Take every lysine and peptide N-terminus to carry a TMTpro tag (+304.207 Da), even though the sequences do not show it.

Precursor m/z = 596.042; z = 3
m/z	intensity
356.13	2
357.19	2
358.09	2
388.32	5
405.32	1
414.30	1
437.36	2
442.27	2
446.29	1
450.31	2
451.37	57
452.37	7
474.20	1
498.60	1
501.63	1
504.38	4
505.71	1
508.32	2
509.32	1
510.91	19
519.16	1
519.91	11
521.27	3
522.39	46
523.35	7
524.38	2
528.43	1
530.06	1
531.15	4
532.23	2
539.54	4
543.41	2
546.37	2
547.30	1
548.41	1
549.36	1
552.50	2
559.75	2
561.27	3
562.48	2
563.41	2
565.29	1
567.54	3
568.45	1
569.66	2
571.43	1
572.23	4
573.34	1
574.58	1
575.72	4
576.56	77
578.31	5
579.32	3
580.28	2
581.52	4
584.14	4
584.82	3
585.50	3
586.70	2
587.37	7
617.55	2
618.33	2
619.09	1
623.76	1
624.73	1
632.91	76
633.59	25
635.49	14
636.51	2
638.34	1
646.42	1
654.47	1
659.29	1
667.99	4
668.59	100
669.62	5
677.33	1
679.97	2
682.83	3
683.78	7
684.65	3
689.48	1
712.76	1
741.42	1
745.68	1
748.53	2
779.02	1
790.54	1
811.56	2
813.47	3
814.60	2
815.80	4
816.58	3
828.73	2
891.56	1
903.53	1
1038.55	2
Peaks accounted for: 668.59 b9 2+; 576.56 b7 2+; 632.91 b8 2+; 451.37 y1; 522.39 y2; 510.91 b6-H2O 2+; 635.49 y3; 519.91 b6 2+; 523.35 y2 13C; 452.37 y1 13C; 504.38 y2-H2O; 636.51 y3 13C
Putative peptide: VSWITFLLAK
Est. probability: 99%
Mods: only the fixed ones; Bonds covered: 4 of 9; Observed mass: 1785.104 Da

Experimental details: The biological material was derived from Homo sapiens. The sample: strain: HEK293T; material: cultured cells; extract: AHA-labelled newly synthesized proteins, streptavidin enrichment. Digestion enzyme: trypsin. How were the spectra acquired? On Orbitrap Fusion Lumos, using CID. Expect fragment mass errors of up to 0.5 m/z.